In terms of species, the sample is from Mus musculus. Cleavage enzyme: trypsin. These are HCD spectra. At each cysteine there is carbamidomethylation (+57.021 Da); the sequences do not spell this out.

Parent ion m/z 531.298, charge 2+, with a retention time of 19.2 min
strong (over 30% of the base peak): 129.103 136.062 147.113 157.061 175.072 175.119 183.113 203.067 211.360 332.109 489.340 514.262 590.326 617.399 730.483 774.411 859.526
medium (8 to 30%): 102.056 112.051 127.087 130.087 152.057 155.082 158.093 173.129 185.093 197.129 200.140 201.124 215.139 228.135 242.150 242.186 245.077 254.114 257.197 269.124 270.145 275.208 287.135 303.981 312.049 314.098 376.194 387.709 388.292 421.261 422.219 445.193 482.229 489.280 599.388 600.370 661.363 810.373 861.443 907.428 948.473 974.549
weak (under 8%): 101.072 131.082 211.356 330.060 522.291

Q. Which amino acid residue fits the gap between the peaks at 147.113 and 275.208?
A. Taking the difference yields 128.095, in agreement with lysine (K), residue mass 128.095.

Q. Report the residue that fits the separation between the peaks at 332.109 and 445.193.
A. The residue matching the gap of 113.084 is leucine or isoleucine (L/I), residue mass 113.084.

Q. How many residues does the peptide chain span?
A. 9 residues.

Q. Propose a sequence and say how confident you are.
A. SDELQTIKK (0.99)

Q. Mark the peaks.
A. 203.067 = b2; 129.103 = y1-H2O; 332.109 = b3; 730.483 = y6; 175.072 = a2; 147.113 = y1; 617.399 = y5; 489.340 = y4; 859.526 = y7; 421.261 = y7-H2O^2; 275.208 = y2; 130.087 = y1-NH3; 102.056 = immonium E; 600.370 = y5-NH3; 445.193 = b4; 974.549 = y8; 257.197 = y2-H2O; 599.388 = y5-H2O; 388.292 = y3; 314.098 = b3-H2O; 522.291 = precursor-H2O^2; 101.072 = immonium Q

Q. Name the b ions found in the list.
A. b2, b3 and b4.